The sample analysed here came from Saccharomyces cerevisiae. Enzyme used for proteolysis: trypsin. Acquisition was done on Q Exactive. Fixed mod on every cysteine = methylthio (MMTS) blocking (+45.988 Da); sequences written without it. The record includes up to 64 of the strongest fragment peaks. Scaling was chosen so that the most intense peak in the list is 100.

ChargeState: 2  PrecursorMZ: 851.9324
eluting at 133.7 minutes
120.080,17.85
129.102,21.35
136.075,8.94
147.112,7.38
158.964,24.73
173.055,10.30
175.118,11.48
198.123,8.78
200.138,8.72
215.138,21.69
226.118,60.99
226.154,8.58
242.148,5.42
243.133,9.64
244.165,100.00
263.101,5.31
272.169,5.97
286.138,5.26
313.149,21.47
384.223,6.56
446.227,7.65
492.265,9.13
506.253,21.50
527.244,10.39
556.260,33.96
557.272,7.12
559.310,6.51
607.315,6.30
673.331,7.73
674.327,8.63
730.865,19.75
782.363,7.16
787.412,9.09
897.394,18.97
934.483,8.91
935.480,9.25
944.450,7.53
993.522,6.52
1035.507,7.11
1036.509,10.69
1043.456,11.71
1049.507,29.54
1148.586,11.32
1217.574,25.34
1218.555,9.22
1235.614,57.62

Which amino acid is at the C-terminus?
Lysine, written K.

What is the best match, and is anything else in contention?
LEPQSVDFLDISDPK, 0.99

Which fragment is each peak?
- 120.080: imm(F)
- 129.102: y1-H2O
- 147.112: y1
- 198.123: int PQ-CO
- 215.138: a2
- 226.118: int PQ
- 226.154: y2-H2O
- 243.133: b2
- 244.165: y2
- 263.101: int DF
- 313.149: int PQS
- 446.227: y4
- 527.244: int PQSVD
- 559.310: y5
- 673.331: y12-H2O^2
- 674.327: y6
- 730.865: y13^2
- 787.412: y7
- 934.483: y8
- 935.480: y8 M+1
- 1049.507: y9
- 1148.586: y10
- 1235.614: y11

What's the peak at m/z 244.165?
mz=244.165; ion=y2; description=the last 2 residues (PK), charge 1+